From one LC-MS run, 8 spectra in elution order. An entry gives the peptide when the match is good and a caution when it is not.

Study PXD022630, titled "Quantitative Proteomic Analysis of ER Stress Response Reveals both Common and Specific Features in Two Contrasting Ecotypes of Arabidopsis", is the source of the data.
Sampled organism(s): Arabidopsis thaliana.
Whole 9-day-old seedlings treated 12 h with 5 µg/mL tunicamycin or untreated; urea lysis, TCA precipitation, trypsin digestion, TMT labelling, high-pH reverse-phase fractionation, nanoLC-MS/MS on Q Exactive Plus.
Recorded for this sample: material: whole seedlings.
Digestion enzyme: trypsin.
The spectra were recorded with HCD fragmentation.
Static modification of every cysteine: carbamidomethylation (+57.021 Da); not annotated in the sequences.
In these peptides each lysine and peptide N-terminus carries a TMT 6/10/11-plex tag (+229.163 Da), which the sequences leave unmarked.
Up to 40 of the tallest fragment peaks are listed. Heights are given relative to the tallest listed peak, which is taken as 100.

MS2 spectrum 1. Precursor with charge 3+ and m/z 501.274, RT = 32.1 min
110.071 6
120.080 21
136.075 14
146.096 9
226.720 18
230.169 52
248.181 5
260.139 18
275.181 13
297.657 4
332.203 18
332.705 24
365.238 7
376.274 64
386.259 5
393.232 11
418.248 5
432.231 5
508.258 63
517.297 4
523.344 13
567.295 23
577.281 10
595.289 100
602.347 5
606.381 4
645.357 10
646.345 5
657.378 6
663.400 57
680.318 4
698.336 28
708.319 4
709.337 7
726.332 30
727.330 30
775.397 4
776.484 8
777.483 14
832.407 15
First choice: YDSMLGT[Dehydrated]FK (90%)
Order taken from the database: none
Explained peaks:
376.274,y1
523.344,y2
606.381,y3
663.400,y4
332.203,y4^2
776.484,y5
393.232,b1
508.258,b2
595.289,b3
726.332,b4
577.281,b3-H2O
708.319,b4-H2O
365.238,a1
567.295,a3
698.336,a4
120.080,Imm-F
136.075,Imm-Y
230.169,cleaved tag

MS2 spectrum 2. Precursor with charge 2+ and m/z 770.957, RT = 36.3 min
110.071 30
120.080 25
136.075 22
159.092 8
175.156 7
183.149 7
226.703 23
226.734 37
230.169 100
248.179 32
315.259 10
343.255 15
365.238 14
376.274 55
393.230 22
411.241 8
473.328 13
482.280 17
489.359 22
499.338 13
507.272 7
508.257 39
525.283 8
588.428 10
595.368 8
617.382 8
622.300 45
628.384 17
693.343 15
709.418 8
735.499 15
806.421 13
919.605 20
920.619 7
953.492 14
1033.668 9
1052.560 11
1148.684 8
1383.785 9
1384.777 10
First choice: YN[Deamidated]NAIFVIK (75%) or YNN[Deamidated]AIFVIK (20%)
Localization is not certain.
Explained peaks (first sequence):
376.274,y1
489.359,y2
588.428,y3
735.499,y4
919.605,y6
1033.668,y7
1148.684,y8
393.230,b1
508.257,b2
622.300,b3
693.343,b4
806.421,b5
953.492,b6
1052.560,b7
365.238,a1
120.080,Imm-F
136.075,Imm-Y
230.169,cleaved tag
920.619,y6 M+1

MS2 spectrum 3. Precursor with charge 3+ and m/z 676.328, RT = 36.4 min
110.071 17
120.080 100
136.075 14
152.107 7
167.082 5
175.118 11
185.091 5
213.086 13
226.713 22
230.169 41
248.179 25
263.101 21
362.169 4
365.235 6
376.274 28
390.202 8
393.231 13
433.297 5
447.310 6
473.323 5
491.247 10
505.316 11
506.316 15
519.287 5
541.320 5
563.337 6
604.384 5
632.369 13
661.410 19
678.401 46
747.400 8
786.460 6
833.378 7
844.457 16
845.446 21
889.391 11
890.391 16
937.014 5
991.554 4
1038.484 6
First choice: CTPEN[Deamidated]GFFPDLSTVGR (90%)
Protein: LL-diaminopimelate aminotransferase, chloroplastic (DAP, Q93ZN9)
Species: Arabidopsis thaliana
Order taken from the database: P3-G6, S12-G15
Explained peaks:
175.118,y1
519.287,y5
632.369,y6
747.400,y7
844.457,y8
390.202,b1
491.247,b2
889.391,b6
120.080,Imm-F
230.169,cleaved tag

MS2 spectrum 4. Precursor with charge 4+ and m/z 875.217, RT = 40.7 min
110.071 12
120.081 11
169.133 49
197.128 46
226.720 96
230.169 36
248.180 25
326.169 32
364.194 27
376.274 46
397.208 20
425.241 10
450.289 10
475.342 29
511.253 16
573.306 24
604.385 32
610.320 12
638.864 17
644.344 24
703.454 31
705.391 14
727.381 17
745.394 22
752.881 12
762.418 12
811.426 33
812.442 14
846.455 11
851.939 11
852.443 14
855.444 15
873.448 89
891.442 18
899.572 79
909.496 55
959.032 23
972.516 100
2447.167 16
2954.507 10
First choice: EVDATQVPVEANVVPVPDSTSNVPVVEVK and a sodium ion in place of a proton (+21.982 Da), position not fixed by the fragments (40%)
Explained peaks:
376.274,y1
475.342,y2
604.385,y3
703.454,y4
899.572,y6
450.289,y6^2
811.426,y13^2
909.496,y15^2
959.032,y16^2
573.306,b3
644.344,b4
745.394,b5
873.448,b6
972.516,b7
727.381,b5-H2O
855.444,b6-H2O
169.133,internal-VP-CO
197.128,internal-VP
326.169,internal-PVE
397.208,internal-PVEA
425.241,internal-VPVE
511.253,internal-PVEAN
610.320,internal-PVEANV
230.169,cleaved tag

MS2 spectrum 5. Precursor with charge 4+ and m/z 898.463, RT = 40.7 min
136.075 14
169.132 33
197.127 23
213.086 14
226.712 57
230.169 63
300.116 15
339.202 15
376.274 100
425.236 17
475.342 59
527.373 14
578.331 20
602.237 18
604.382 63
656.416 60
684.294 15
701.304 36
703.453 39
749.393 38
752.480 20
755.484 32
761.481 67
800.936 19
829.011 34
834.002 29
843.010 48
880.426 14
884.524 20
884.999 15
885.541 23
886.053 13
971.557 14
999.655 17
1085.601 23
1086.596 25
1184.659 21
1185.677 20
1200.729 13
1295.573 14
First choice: ALLEVESNVPIQQQQLLYN[Deamidated]GNEMGNSDK (70%) or ALLEVESNVPIQQQQLLYNGN[Deamidated]EMGNSDK (10%)
Localization is not certain.
Explained peaks (first sequence):
376.274,y1
578.331,y3
749.393,y5
1295.573,y10
527.373,b3
656.416,b4
755.484,b5
884.524,b6
971.557,b7
1085.601,b8
1184.659,b9
339.202,internal-PIQ
136.075,Imm-Y
230.169,cleaved tag
1086.596,b8 M+1
1185.677,b9 M+1

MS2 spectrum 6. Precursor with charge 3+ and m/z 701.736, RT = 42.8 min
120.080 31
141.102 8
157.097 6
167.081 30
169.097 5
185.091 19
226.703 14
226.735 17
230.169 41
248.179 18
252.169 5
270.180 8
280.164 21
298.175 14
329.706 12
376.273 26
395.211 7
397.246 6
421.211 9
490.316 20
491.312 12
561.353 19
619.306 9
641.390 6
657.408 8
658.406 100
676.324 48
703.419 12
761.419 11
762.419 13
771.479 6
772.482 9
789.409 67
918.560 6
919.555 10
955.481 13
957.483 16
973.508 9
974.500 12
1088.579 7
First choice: CASAGIPSIVFLPANK (99%)
Order taken from the database: C1-A4, P7-V10, F11-L12
Explained peaks:
376.273,y1
490.316,y2
561.353,y3
658.406,y4
329.706,y4^2
918.560,y6
619.306,b4
676.324,b5
789.409,b6
955.481,b8-H2O
761.419,a6
141.102,internal-PA-CO
157.097,internal-PS-CO
167.081,internal-PS-H2O
169.097,internal-PA
185.091,internal-PS
280.164,internal-IPS-H2O
298.175,internal-IPS
397.246,internal-PSIV
120.080,Imm-F
230.169,cleaved tag
491.312,y2 M+1

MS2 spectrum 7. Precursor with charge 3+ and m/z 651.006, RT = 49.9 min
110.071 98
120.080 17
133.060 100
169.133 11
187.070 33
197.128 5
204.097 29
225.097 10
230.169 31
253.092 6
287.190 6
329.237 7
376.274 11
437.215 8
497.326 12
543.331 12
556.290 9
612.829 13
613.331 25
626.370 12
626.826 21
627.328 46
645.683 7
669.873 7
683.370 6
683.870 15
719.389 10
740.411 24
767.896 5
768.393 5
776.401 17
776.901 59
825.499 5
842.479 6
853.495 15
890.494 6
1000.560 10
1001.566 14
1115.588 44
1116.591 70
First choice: GPIENLFDHIADPVAN (50%) or GPIENLFDHLADPVAN (50%)
These differ only by I and L, which have the same mass.
Explained peaks (first sequence):
133.060,y1
204.097,y2
287.190,b1
497.326,b3
626.370,b4
740.411,b5
853.495,b6
1000.560,b7
1115.588,b8
626.826,b9^2
683.370,b10^2
776.401,b12^2
187.070,y2-NH3
825.499,a6
169.133,internal-PV-CO
197.128,internal-PV
225.097,internal-DH-CO
253.092,internal-DH
437.215,internal-DHIA
110.071,Imm-H
120.080,Imm-F
230.169,cleaved tag

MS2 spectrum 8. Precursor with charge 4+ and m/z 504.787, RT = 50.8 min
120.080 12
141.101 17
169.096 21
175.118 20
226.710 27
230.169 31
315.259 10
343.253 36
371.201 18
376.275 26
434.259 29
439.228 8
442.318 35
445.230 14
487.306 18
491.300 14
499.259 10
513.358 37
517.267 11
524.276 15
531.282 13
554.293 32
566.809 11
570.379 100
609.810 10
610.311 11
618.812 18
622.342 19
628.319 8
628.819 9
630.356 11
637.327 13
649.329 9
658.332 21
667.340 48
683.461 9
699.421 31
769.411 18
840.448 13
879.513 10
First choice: LVAGLPEGGVLLLENVR, carrying a calcium ion in place of two protons (+37.947 Da) at an undetermined site (90%)
Explained peaks:
175.118,y1
517.267,y4
630.356,y5
618.812,y11^2
667.340,y12^2
343.253,b1
442.318,b2
513.358,b3
570.379,b4
683.461,b5
371.201,y3-NH3
499.259,y4-H2O
609.810,y11-H2O^2
658.332,y12-H2O^2
315.259,a1
230.169,cleaved tag
610.311,y11-H2O^2 M+1